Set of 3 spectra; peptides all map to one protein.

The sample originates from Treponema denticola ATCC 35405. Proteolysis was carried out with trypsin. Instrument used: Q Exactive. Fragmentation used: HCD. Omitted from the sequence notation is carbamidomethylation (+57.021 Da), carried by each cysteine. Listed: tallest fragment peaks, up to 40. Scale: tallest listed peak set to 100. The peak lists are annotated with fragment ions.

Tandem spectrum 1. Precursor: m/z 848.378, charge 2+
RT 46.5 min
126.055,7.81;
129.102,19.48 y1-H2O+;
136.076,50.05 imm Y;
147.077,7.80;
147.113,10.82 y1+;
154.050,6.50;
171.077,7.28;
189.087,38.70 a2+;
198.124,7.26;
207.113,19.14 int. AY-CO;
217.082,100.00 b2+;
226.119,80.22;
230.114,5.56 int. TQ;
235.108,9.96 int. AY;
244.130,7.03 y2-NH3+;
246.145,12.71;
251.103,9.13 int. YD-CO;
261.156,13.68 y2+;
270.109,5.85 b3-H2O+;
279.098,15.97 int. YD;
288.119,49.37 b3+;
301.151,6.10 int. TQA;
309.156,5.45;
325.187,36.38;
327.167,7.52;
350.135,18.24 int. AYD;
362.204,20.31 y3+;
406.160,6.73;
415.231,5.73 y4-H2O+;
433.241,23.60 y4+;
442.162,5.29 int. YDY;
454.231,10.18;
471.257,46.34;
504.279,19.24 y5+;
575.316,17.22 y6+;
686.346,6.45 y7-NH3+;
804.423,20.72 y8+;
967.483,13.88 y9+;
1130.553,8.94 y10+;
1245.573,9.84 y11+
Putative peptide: SEAYDYYTQAAATNK (very strong, 99%)

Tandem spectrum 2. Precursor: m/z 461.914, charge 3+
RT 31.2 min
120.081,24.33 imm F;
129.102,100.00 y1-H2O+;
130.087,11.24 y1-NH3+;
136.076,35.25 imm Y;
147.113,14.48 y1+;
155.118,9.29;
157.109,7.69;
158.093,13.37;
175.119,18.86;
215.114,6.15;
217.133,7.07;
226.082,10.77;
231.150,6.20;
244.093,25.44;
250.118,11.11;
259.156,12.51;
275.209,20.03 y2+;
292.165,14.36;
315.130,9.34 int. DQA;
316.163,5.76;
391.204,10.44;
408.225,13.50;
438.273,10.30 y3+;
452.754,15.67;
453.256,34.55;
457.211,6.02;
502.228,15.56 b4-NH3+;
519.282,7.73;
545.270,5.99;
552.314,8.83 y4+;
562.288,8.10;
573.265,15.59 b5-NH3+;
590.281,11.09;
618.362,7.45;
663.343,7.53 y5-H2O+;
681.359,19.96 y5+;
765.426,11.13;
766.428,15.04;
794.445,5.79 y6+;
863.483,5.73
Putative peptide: KFDQAIENYKK (very strong, 99%)

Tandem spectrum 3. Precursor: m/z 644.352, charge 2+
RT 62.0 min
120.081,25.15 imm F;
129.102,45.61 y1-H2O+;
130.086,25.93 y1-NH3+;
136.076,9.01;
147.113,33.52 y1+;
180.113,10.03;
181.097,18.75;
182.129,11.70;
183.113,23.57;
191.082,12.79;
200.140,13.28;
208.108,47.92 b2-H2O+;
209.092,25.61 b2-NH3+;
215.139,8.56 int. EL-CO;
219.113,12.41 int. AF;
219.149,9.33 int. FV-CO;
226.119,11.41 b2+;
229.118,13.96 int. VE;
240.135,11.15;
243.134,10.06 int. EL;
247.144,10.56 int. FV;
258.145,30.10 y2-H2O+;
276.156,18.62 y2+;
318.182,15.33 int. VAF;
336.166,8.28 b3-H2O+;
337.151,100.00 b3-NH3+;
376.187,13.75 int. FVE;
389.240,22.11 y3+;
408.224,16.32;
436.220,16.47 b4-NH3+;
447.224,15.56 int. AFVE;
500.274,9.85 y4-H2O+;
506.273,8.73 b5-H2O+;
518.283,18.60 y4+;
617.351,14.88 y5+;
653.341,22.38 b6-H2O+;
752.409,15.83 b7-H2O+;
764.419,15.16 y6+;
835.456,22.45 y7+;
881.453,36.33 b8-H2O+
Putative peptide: QPQVAFVELEK (very strong, 99%)

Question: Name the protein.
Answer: TPR domain protein (TDE_1127, Q73NM5).

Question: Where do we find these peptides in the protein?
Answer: QPQVAFVELEK (354-364), KFDQAIENYKK (456-466), SEAYDYYTQAAATNK (560-574).

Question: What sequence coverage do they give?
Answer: 37 of 725 residues; coverage 5%.